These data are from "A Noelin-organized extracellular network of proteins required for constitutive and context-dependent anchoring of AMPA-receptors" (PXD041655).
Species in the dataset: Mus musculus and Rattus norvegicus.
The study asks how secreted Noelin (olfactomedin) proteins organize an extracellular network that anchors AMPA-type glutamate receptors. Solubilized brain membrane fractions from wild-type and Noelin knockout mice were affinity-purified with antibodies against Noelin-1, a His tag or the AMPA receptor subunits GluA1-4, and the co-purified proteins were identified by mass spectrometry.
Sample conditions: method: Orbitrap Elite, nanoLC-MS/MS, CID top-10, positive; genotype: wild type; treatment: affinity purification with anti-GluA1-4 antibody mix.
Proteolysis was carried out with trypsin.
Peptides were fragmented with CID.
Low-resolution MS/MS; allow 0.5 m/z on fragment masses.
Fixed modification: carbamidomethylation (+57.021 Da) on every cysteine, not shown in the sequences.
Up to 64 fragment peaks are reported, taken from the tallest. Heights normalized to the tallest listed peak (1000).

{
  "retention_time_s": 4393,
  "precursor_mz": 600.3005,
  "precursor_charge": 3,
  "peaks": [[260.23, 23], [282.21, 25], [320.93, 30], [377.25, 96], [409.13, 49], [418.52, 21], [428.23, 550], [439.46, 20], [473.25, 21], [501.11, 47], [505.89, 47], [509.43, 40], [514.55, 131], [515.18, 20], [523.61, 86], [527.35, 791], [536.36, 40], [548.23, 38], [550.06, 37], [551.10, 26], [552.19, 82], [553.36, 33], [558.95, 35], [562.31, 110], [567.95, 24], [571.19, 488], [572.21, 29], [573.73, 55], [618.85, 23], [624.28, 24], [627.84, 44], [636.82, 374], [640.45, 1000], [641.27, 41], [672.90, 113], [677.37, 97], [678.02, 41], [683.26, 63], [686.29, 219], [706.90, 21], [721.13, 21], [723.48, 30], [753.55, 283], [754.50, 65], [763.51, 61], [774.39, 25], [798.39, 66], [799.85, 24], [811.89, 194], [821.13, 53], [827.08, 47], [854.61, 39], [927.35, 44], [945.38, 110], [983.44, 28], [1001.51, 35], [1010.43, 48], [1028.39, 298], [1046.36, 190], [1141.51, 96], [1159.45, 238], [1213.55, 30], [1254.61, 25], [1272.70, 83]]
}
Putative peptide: GTDYDMDFTLLVPALK
Estimated confidence: confident
Modified residues: none; Monoisotopic mass: 1797.8859 Da
Peak identities: 640.45 = y6 | 527.35 = y5 | 428.23 = y4 | 571.19 = b10-H2O^2+ | 636.82 = b11^2+ | 1028.39 = b9-H2O | 753.55 = y7 | 1159.45 = b10 | 686.29 = b12^2+ | 811.89 = y14-H2O^2+ | 1046.36 = b9 | 672.90 = y12-H2O^2+ | 945.38 = b8 | 677.37 = b12-H2O^2+ | 1141.51 = b10-H2O | 377.25 = y7^2+ | 523.61 = b9^2+ | 1272.70 = b11 | 552.19 = b5 | 798.39 = b7 | 683.26 = b6 | 763.51 = y13^2+ | 821.13 = y14^2+ | 409.13 = a4 | 827.08 = b15^2+ | 927.35 = b8-H2O | 627.84 = b11-H2O^2+ | 641.27 = y6 M+1 | 509.43 = y5-H2O | 854.61 = y8 | 558.95 = y10^2+ | 553.36 = b5 M+1 | 624.28 = y11^2+ | 260.23 = y2 | 473.25 = b8^2+